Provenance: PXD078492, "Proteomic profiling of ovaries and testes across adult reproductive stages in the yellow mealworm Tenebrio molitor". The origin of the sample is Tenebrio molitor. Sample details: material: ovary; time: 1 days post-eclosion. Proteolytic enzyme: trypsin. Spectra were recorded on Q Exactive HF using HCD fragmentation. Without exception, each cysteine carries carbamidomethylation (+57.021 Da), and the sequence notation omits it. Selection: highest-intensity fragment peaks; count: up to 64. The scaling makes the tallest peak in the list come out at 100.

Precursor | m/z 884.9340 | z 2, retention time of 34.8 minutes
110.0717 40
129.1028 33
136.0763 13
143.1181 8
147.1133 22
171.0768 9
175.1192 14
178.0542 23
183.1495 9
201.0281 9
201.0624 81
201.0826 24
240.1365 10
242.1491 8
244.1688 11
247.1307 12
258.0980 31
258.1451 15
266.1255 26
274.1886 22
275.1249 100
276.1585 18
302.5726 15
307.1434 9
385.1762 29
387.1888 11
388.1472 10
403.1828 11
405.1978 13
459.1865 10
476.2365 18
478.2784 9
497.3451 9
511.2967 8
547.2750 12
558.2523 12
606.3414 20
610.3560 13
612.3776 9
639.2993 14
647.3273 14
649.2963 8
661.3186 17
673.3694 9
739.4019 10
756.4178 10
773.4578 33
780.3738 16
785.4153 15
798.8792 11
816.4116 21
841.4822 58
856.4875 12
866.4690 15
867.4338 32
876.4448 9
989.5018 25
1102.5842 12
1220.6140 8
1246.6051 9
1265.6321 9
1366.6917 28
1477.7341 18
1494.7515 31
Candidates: {"HHQTYITNLNAAEEK": 0.99}
Modifications: none | Elemental formula: C76H117N23O26 | Intensity explained: 48% | Backbone bonds with an ion: 12 of 14 | Protein: peptidylprolyl isomerase (GEV33_012544, A0A8J6LEY9) | Residues: 290-304 | Taxon: Tenebrio molitor
What each peak is:
110.0717 40 immonium H
129.1028 33 y1-H2O
136.0763 13 immonium Y
143.1181 8 ?
147.1133 22 y1
171.0768 9 ?
175.1192 14 ?
178.0542 23 ?
183.1495 9 ?
201.0281 9 ?
201.0624 81 ?
201.0826 24 ?
240.1365 10 ?
242.1491 8 ?
244.1688 11 ?
247.1307 12 a2
258.0980 31 ?
258.1451 15 y2-H2O
266.1255 26 internal HQ
274.1886 22 ?
275.1249 100 b2
276.1585 18 y2
302.5726 15 ?
307.1434 9 ?
385.1762 29 b3-H2O
387.1888 11 y3-H2O
388.1472 10 ?
403.1828 11 b3
405.1978 13 y3
459.1865 10 ?
476.2365 18 y4
478.2784 9 ?
497.3451 9 ?
511.2967 8 ?
547.2750 12 y5
558.2523 12 ?
606.3414 20 ?
610.3560 13 ?
612.3776 9 ?
639.2993 14 ?
647.3273 14 b11 2+
649.2963 8 b5-H2O
661.3186 17 y6
673.3694 9 ?
739.4019 10 ?
756.4178 10 ?
773.4578 33 ?
780.3738 16 b6
785.4153 15 ?
798.8792 11 ?
816.4116 21 y14 2+
841.4822 58 ?
856.4875 12 ?
866.4690 15 ?
867.4338 32 ?
876.4448 9 ?
989.5018 25 y9
1102.5842 12 y10
1220.6140 8 ?
1246.6051 9 ?
1265.6321 9 y11
1366.6917 28 y12
1477.7341 18 y13-NH3
1494.7515 31 y13